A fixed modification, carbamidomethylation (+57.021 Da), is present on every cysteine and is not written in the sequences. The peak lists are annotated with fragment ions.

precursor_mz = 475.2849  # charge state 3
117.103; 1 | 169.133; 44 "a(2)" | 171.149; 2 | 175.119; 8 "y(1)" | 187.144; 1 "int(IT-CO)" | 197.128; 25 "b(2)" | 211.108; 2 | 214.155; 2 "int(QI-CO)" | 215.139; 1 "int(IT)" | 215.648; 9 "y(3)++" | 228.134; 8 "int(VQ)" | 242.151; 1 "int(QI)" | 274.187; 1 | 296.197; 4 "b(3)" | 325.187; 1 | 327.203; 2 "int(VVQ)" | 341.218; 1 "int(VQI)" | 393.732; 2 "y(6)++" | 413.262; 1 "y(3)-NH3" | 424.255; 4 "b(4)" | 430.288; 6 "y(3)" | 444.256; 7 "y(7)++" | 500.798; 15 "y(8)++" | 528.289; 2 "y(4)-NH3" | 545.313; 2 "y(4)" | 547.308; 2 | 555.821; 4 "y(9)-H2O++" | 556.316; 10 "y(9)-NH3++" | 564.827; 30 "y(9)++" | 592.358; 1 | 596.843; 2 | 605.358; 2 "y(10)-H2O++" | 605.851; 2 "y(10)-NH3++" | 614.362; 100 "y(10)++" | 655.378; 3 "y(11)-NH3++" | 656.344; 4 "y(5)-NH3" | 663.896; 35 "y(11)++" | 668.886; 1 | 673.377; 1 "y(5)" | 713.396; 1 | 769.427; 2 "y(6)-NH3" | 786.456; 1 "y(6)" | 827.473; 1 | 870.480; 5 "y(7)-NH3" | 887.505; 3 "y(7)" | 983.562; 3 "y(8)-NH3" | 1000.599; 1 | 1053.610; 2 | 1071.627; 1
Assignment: PVVQITLQDVRR
Assignment confidence: firm
Close rivals: n/a
Bonds covered: 10 of 11 | Protein match: Protein FAN (NSMAF, Q92636) | Species: Homo sapiens | Observed mass: 1422.833 Da

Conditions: The analysed material came from Homo sapiens. Enzyme: trypsin. Method used for fragmentation: HCD.